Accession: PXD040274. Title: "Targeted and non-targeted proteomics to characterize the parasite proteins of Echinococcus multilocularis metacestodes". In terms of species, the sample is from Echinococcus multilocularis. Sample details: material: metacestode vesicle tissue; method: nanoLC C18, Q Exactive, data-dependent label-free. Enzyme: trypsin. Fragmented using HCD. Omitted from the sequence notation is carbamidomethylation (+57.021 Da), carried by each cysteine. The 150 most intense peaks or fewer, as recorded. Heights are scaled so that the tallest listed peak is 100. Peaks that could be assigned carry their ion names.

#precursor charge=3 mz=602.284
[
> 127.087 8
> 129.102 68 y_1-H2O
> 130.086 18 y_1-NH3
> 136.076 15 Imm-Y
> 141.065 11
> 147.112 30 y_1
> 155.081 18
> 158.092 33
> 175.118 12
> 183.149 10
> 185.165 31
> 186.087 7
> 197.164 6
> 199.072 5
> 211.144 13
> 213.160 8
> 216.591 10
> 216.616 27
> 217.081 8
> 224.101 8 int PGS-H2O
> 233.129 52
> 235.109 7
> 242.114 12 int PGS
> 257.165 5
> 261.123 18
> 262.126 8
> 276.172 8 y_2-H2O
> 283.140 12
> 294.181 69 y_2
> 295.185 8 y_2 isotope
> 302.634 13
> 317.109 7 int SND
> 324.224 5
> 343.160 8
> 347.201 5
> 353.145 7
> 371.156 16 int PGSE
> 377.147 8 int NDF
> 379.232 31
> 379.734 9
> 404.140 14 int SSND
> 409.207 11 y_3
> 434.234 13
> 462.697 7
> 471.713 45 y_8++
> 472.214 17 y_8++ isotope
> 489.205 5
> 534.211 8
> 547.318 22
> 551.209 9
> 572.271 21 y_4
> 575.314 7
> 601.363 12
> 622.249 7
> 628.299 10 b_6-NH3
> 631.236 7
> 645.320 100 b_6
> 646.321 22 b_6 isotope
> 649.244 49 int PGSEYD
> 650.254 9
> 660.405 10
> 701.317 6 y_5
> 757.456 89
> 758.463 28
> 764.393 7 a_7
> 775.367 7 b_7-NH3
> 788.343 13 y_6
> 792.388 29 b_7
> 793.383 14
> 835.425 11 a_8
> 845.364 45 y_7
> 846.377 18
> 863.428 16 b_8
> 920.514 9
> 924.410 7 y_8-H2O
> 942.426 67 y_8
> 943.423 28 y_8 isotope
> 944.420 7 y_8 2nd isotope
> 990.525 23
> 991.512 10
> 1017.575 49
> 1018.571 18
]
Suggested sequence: KISSNDFAPGSEYDFK (99%)
Mods: none
Chemical formula: C81H117N19O28
Cleavages seen: 10 of 15
Source protein: Antigen II/3 (elp, Q05768)
Precursor neutral mass: 1803.830 Da
Order not fixed by the main ion series: K1-D6